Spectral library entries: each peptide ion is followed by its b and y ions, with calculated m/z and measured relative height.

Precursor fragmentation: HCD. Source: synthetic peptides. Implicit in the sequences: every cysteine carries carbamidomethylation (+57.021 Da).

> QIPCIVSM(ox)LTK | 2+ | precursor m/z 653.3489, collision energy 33
m=147.113 i=801 [y1] / m=242.150 i=782 [b2] / m=248.160 i=294 [y2] / m=361.245 i=97 [y3] / m=508.280 i=264 [y4]
m=595.312 i=928 [y5] / m=694.380 i=839 [y6] / m=807.464 i=999 [y7]

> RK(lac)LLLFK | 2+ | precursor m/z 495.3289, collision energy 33
m=147.113 i=542 [y1] / m=294.181 i=552 [y2] / m=357.224 i=21 [b2] / m=407.265 i=74 [y3] / m=470.309 i=165 [b3]
m=583.393 i=609 [b4] / m=696.477 i=999 [b5] / m=843.545 i=371 [b6]

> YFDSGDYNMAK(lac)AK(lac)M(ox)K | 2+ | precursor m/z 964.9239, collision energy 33
m=147.113 i=246 [y1] / m=294.148 i=548 [y2] / m=311.139 i=511 [b2] / m=426.166 i=580 [b3] / m=494.264 i=700 [y3]
m=565.301 i=999 [y4] / m=685.246 i=137 [b6] / m=765.417 i=591 [y5] / m=836.455 i=472 [y6] / m=967.495 i=372 [y7]
m=1081.538 i=398 [y8] / m=1244.601 i=258 [y9]

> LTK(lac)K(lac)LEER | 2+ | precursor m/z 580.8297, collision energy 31
m=175.119 i=282 [y1] / m=215.139 i=263 [b2] / m=304.162 i=373 [y2] / m=373.706 i=61 [y5++] / m=415.255 i=61 [b3]
m=433.204 i=417 [y3] / m=473.764 i=436 [y6++] / m=493.774 i=14 [b7++] / m=524.288 i=298 [y7++] / m=546.288 i=754 [y4]
m=615.371 i=66 [b4] / m=728.455 i=16 [b5] / m=746.404 i=999 [y5] / m=946.520 i=805 [y6] / m=986.540 i=3 [b7]

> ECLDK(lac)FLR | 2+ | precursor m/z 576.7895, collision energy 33
m=175.119 i=414 [y1] / m=288.203 i=227 [y2] / m=318.197 i=17 [y4++] / m=375.711 i=10 [y5++] / m=432.253 i=32 [y6++]
m=435.271 i=402 [y3] / m=635.388 i=498 [y4] / m=750.414 i=999 [y5] / m=863.499 i=836 [y6]

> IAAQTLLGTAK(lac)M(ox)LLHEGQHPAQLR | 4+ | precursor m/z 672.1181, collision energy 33
m=175.119 i=185 [y1] / m=185.128 i=917 [b2] / m=256.166 i=193 [b3] / m=288.203 i=56 [y2] / m=292.679 i=116 [y5++]
m=361.209 i=74 [y6++] / m=384.224 i=64 [b4] / m=416.262 i=46 [y3] / m=453.749 i=114 [y8++] / m=485.272 i=109 [b5]
m=487.299 i=70 [y4] / m=515.937 i=22 [y13+++] / m=518.270 i=55 [y9++] / m=582.642 i=25 [y14+++] / m=584.352 i=995 [y5]
m=586.800 i=396 [y10++] / m=598.356 i=116 [b6] / m=606.321 i=140 [y15+++] / m=613.001 i=40 [b17+++] / m=640.004 i=137 [y16+++]
m=643.342 i=196 [y11++] / m=644.352 i=51 [b12++] / m=659.011 i=429 [y17+++] / m=696.705 i=331 [y18+++] / m=699.884 i=171 [y12++]
m=700.895 i=41 [b13++] / m=711.440 i=19 [b7] / m=721.410 i=208 [y6] / m=734.400 i=103 [y19+++] / m=768.083 i=46 [y20+++]
m=773.401 i=246 [y13++] / m=849.469 i=87 [y7] / m=873.459 i=286 [y14++] / m=906.490 i=253 [y8] / m=908.978 i=278 [y15++]
m=959.502 i=200 [y16++] / m=988.013 i=999 [y17++] / m=1035.533 i=287 [y9] / m=1044.555 i=595 [y18++] / m=1101.097 i=156 [y19++]
m=1151.620 i=165 [y20++] / m=1172.592 i=293 [y10] / m=1285.676 i=92 [y11] / m=1286.687 i=65 [y23++] / m=1398.760 i=43 [y12]

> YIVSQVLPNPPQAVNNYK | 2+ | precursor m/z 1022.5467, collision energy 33
m=147.113 i=16 [y1] / m=277.155 i=344 [b2] / m=310.176 i=34 [y2] / m=376.223 i=161 [b3] / m=424.219 i=31 [y3]
m=463.255 i=45 [b4] / m=515.769 i=53 [y9++] / m=538.262 i=146 [y4] / m=591.314 i=133 [b5] / m=621.317 i=12 [y11++]
m=637.330 i=54 [y5] / m=690.382 i=128 [b6] / m=708.367 i=94 [y6] / m=803.466 i=22 [b7] / m=836.426 i=26 [y7]
m=933.479 i=127 [y8] / m=1030.532 i=999 [y9] / m=1144.575 i=67 [y10] / m=1241.627 i=586 [y11] / m=1354.711 i=141 [y12]
m=1453.780 i=45 [y13] / m=1668.870 i=13 [y15]

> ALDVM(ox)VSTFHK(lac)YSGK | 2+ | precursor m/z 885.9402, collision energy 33
m=147.113 i=157 [y1] / m=185.128 i=252 [b2] / m=204.134 i=172 [y2] / m=291.166 i=374 [y3] / m=300.155 i=999 [b3]
m=399.224 i=188 [b4] / m=454.230 i=291 [y4] / m=546.259 i=190 [b5] / m=563.780 i=59 [y9++] / m=613.314 i=97 [y10++]
m=645.328 i=107 [b6] / m=654.346 i=334 [y5] / m=686.832 i=136 [y11++] / m=736.366 i=114 [y12++] / m=791.405 i=344 [y6]
m=793.880 i=40 [y13++] / m=938.473 i=222 [y7] / m=1039.521 i=305 [y8] / m=1126.553 i=866 [y9] / m=1225.621 i=609 [y10]
m=1372.657 i=244 [y11] / m=1471.725 i=98 [y12]

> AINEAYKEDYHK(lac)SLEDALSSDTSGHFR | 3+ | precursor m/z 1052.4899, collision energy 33
m=175.119 i=192 [y1] / m=185.128 i=264 [b2] / m=299.171 i=269 [b3] / m=322.187 i=70 [y2] / m=428.214 i=213 [b4]
m=459.246 i=59 [y3] / m=499.251 i=188 [b5] / m=516.268 i=76 [y4] / m=603.300 i=95 [y5] / m=662.314 i=53 [b6]
m=667.804 i=89 [b11++] / m=704.347 i=707 [y6] / m=767.860 i=249 [y14++] / m=767.862 i=249 [b12++] / m=811.376 i=117 [y15++]
m=811.378 i=117 [b13++] / m=819.374 i=146 [y7] / m=867.920 i=53 [b14++] / m=906.406 i=436 [y8] / m=911.434 i=59 [y16++]
m=932.442 i=88 [b15++] / m=979.964 i=94 [y17++] / m=989.955 i=200 [b16++] / m=993.438 i=999 [y9] / m=1025.474 i=91 [b17++]
m=1034.479 i=268 [b9] / m=1061.495 i=139 [y18++] / m=1082.016 i=46 [b18++] / m=1106.522 i=496 [y10] / m=1119.009 i=61 [y19++]
m=1177.560 i=480 [y11] / m=1183.530 i=83 [y20++] / m=1197.542 i=97 [b10] / m=1247.578 i=100 [y21++] / m=1292.587 i=456 [y12]
m=1329.109 i=170 [y22++] / m=1334.601 i=204 [b11] / m=1421.629 i=393 [y13] / m=1486.171 i=70 [y25++] / m=1534.713 i=219 [y14]
m=1534.717 i=219 [b12] / m=1621.745 i=409 [y15] / m=1621.749 i=409 [b13] / m=1821.861 i=103 [y16]

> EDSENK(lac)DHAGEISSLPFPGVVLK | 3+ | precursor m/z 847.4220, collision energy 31
m=147.113 i=110 [y1] / m=245.077 i=98 [b2] / m=260.197 i=37 [y2] / m=306.708 i=20 [y6++] / m=332.109 i=39 [b3]
m=359.265 i=41 [y3] / m=380.242 i=5 [y7++] / m=428.768 i=149 [y8++] / m=458.334 i=7 [y4] / m=461.151 i=17 [b4]
m=485.310 i=57 [y9++] / m=515.355 i=14 [y5] / m=549.720 i=6 [b9++] / m=575.194 i=18 [b5] / m=578.231 i=21 [b10++]
m=612.408 i=630 [y6] / m=642.752 i=108 [b11++] / m=699.294 i=55 [b12++] / m=742.810 i=18 [b13++] / m=759.476 i=79 [y7]
m=786.326 i=10 [b14++] / m=825.964 i=9 [y16++] / m=842.868 i=10 [b15++] / m=856.529 i=999 [y8] / m=883.478 i=9 [y17++]
m=890.337 i=4 [b7] / m=969.613 i=44 [y9] / m=983.536 i=2 [y18++] / m=1013.455 i=15 [b18++] / m=1027.396 i=27 [b8]
m=1040.557 i=11 [y19++] / m=1056.645 i=69 [y10] / m=1098.433 i=18 [b9] / m=1105.079 i=3 [y20++] / m=1143.677 i=86 [y11]
m=1148.595 i=29 [y21++] / m=1155.455 i=30 [b10] / m=1197.577 i=1 [b22++] / m=1206.108 i=2 [y22++] / m=1256.761 i=13 [y12]
m=1284.497 i=75 [b11] / m=1385.804 i=1 [y13] / m=1397.582 i=29 [b12] / m=1442.825 i=10 [y14] / m=1484.614 i=5 [b13]
m=1513.862 i=1 [y15] / m=1571.646 i=6 [b14] / m=1684.730 i=7 [b15] / m=1928.851 i=1 [b17]

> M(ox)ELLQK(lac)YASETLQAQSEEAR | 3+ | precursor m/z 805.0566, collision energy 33
m=175.119 i=999 [y1] / m=246.156 i=250 [y2] / m=277.085 i=319 [b2] / m=375.199 i=110 [y3] / m=390.169 i=439 [b3]
m=416.218 i=108 [b6++] / m=503.253 i=120 [b4] / m=504.241 i=109 [y4] / m=591.273 i=483 [y5] / m=631.305 i=165 [y11++]
m=631.312 i=165 [b5] / m=719.332 i=481 [y6] / m=790.369 i=941 [y7] / m=831.428 i=263 [b6] / m=918.428 i=680 [y8]
m=994.491 i=371 [b7] / m=1031.512 i=308 [y9] / m=1132.559 i=142 [y10] / m=1133.563 i=248 [y19++]

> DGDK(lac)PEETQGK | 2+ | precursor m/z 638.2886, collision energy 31
m=147.113 i=119 [y1] / m=173.056 i=77 [b2] / m=204.134 i=115 [y2] / m=288.083 i=130 [b3] / m=332.193 i=77 [y3]
m=394.693 i=46 [y7++] / m=433.241 i=78 [y4] / m=488.199 i=103 [b4] / m=494.751 i=67 [y8++] / m=552.264 i=9 [y9++]
m=562.283 i=84 [y5] / m=585.251 i=118 [b5] / m=691.326 i=40 [y6] / m=788.378 i=999 [y7] / m=988.495 i=28 [y8]
m=1103.521 i=5 [y9]

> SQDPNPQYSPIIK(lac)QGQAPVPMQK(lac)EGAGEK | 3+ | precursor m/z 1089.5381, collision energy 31
m=147.113 i=52 [y1] / m=216.098 i=63 [b2] / m=331.125 i=263 [b3] / m=333.177 i=191 [y3] / m=404.214 i=39 [y4]
m=428.178 i=25 [b4] / m=461.235 i=176 [y5] / m=525.250 i=4 [y9++] / m=542.221 i=184 [b5] / m=573.777 i=486 [y10++]
m=590.278 i=136 [y6] / m=623.311 i=25 [y11++] / m=639.273 i=25 [b6] / m=671.837 i=109 [y12++] / m=707.356 i=176 [y13++]
m=767.332 i=112 [b7] / m=771.385 i=32 [y14++] / m=790.394 i=91 [y7] / m=863.426 i=7 [b15++] / m=863.925 i=78 [y16++]
m=918.453 i=78 [y8] / m=927.455 i=5 [b16++] / m=930.395 i=344 [b8] / m=962.974 i=53 [b17++] / m=963.983 i=89 [y17++]
m=1017.427 i=164 [b9] / m=1020.525 i=36 [y18++] / m=1114.480 i=22 [b10] / m=1125.594 i=52 [y20++] / m=1146.546 i=999 [y10]
m=1169.110 i=45 [y21++] / m=1227.564 i=95 [b11] / m=1245.614 i=34 [y11] / m=1340.648 i=88 [b12] / m=1342.667 i=605 [y12]
m=1363.197 i=19 [y24++] / m=1413.704 i=122 [y13] / m=1468.745 i=23 [y26++] / m=1540.764 i=12 [b13] / m=1541.763 i=79 [y14]
m=1598.784 i=52 [y15] / m=1725.844 i=9 [b15] / m=1726.843 i=17 [y16] / m=1926.959 i=18 [y17]

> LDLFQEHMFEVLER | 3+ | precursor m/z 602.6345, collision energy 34
m=175.119 i=557 [y1] / m=229.118 i=751 [b2] / m=304.162 i=104 [y2] / m=342.202 i=70 [b3] / m=396.716 i=23 [y6++]
m=417.246 i=188 [y3] / m=516.314 i=331 [y4] / m=530.766 i=328 [y8++] / m=581.273 i=32 [b9++] / m=595.287 i=34 [y9++]
m=645.357 i=312 [y5] / m=659.316 i=163 [y10++] / m=732.851 i=753 [y11++] / m=789.393 i=294 [y12++] / m=792.425 i=872 [y6]
m=846.906 i=323 [y13++] / m=923.466 i=999 [y7] / m=1060.524 i=777 [y8] / m=1161.540 i=44 [b9] / m=1189.567 i=537 [y9]
m=1317.626 i=208 [y10] / m=1464.694 i=37 [y11]